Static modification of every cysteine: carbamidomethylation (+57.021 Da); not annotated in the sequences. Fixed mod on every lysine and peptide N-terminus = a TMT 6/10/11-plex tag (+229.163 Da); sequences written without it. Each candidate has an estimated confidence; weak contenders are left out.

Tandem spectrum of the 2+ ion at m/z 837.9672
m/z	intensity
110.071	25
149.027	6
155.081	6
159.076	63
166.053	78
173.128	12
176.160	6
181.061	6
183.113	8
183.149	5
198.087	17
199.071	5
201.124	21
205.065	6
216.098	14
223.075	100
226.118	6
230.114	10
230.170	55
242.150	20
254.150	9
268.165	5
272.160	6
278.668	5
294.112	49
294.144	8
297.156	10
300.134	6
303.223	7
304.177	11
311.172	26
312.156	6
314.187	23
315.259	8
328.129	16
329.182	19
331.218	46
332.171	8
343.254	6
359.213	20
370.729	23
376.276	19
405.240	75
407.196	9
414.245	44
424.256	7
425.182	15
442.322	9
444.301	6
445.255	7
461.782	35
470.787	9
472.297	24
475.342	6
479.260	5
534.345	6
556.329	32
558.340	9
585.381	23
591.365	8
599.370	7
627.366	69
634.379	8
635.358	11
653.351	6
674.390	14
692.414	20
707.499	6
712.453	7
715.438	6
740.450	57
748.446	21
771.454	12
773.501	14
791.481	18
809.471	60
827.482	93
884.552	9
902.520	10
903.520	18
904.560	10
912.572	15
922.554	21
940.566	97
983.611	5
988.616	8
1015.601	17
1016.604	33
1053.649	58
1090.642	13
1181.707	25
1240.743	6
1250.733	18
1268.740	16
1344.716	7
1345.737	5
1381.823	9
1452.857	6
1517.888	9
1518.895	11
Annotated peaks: 159.076 y2-CH4SO; 166.053 y1; 173.128 internal LS-CO; 183.113 internal LS-H2O; 198.087 internal QS-H2O; 201.124 internal LS; 205.065 y2-H2O; 216.098 internal QS; 223.075 y2; 226.118 internal PQ; 230.114 y3-CH4SO; 230.170 whole tag; 242.150 internal LQ; 254.150 internal ALS-H2O; 272.160 internal ALS; 294.112 y3; 297.156 internal PQA; 303.223 a1; 311.172 internal LQS-H2O; 329.182 internal LQS; 331.218 b1; 407.196 y4; 556.329 b3; 599.370 a4; 627.366 b4; 712.453 a5; 740.450 b5; 809.471 b6-H2O; 827.482 b6; 912.572 a7; 922.554 b7-H2O; 940.566 b7; 1053.649 b8; 1181.707 b9; 1240.743 a10; 1250.733 b10-H2O; 1268.740 b10; 1344.716 y13; 1345.737 y13 iso1; 1381.823 b11; 1452.857 b12
Putative IDs: {"TPQALSLLQSLAGM[Oxidation]": 0.99}
Mods: oxidation on M14
Chemical formula: C70[13C]4H128N17[15N]O23S
Error: -1.6 ppm
Share of listed intensity explained: 60%
Cleavages seen: 12 of 13
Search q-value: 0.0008
Specificity: one end was not made by the enzyme
Order taken from the database: P2-Q3

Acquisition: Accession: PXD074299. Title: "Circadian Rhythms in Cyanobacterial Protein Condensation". Organism of origin: Synechococcus elongatus PCC 7942 = FACHB-805. Experimental condition: strain: PCC 7942; time: dusk; extract: insoluble pellet fraction. Proteins were subjected to digestion with trypsin. Setup: Orbitrap Fusion Lumos, HCD.